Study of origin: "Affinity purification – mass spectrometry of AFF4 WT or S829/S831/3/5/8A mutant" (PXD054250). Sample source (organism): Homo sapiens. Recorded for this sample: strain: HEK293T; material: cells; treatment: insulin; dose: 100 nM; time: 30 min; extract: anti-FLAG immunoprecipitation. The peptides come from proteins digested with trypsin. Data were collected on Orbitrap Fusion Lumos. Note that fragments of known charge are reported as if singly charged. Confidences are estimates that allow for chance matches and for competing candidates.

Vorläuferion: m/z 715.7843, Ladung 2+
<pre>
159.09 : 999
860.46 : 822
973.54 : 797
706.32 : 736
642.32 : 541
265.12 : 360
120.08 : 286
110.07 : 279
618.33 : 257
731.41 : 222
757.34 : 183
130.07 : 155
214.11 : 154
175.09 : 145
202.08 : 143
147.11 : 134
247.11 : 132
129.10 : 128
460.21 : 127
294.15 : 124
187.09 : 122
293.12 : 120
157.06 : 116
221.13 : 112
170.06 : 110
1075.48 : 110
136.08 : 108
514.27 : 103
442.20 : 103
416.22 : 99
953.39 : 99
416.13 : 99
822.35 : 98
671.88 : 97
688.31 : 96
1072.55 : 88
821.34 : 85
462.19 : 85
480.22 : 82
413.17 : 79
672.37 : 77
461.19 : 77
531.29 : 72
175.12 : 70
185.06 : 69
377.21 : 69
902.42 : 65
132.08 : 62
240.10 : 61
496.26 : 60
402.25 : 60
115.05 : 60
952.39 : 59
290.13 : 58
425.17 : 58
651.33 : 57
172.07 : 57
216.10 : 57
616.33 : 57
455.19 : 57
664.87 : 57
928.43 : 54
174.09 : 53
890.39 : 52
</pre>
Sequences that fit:
1. EYWMDPEGEM[Oxidation]K	99%
Mods: oxidation on M10 | Molecular formula: C62H87N13O22S2 | Error: +0.7 ppm | Intensity explained: 39% | Residues whose order the peaks leave open: E1-Y2, P6-E7, G8-E9
Marked peaks: 147.11 = y(1), 294.15 = y(2), 480.22 = y(4), 706.32 = y(6), 821.34 = y(7), 952.39 = y(8), 293.12 = b(2), 129.10 = y(1)-H2O, 416.22 = y(4)-CH4SO, 642.32 = y(6)-CH4SO, 688.31 = y(6)-H2O, 757.34 = y(7)-CH4SO, 461.19 = b(3)-H2O, 265.12 = a(2), 413.17 = PEGE internal, 136.08 = Imm-Y, 159.09 = Imm-W